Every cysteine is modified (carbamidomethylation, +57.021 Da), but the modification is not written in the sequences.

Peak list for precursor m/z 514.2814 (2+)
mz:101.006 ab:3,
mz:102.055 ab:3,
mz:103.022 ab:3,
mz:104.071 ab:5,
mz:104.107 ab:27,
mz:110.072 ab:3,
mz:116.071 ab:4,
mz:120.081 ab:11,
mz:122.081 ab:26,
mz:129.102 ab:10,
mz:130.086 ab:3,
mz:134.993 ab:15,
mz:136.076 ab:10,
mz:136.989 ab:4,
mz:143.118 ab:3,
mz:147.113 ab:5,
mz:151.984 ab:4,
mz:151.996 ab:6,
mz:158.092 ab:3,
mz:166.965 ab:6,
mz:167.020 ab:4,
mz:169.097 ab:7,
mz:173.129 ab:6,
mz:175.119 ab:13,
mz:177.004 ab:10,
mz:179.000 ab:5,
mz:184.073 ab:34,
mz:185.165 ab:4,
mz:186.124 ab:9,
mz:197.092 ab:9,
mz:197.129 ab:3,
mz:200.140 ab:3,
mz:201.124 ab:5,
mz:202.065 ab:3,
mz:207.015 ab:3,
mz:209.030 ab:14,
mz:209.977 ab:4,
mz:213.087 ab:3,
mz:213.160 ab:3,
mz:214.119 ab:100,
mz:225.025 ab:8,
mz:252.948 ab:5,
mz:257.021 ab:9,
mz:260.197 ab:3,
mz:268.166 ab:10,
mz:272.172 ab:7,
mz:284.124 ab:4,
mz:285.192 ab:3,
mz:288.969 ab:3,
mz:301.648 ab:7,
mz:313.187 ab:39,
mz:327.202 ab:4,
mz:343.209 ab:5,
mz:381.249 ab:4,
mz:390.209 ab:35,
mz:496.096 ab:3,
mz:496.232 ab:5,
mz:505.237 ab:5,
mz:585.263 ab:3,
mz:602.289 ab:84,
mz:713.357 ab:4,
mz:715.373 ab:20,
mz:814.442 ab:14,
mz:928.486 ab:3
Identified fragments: y(1) at 175.119, y(4) at 390.209, y(5) at 505.237, y(6) at 602.289, y(6)++ at 301.648, y(7) at 715.373, y(8) at 814.442, y(9) at 928.486, b(2) at 214.119, b(3) at 313.187, y(1)-NH3 at 158.092, y(6)-NH3 at 585.263, b(2)-NH3 at 197.092, a(2) at 186.124, a(3) at 285.192, internal-VL-CO at 185.165, internal-PD at 213.087, internal-VL at 213.160, internal-PDA at 284.124, internal-NVL at 327.202
Putative peptide: VNVLPDASGR - 99%
Intensity explained: 53% | Bond coverage: 7 of 9 | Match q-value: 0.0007 | Order taken from the database: A7-G9

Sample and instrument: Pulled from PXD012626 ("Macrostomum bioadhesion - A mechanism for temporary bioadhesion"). The material is from Macrostomum lignano. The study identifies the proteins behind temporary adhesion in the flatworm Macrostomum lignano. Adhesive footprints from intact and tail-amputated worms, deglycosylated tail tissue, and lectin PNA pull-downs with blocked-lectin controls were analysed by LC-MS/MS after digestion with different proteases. Digestion: trypsin. Instrument: Q Exactive; fragmentation: HCD.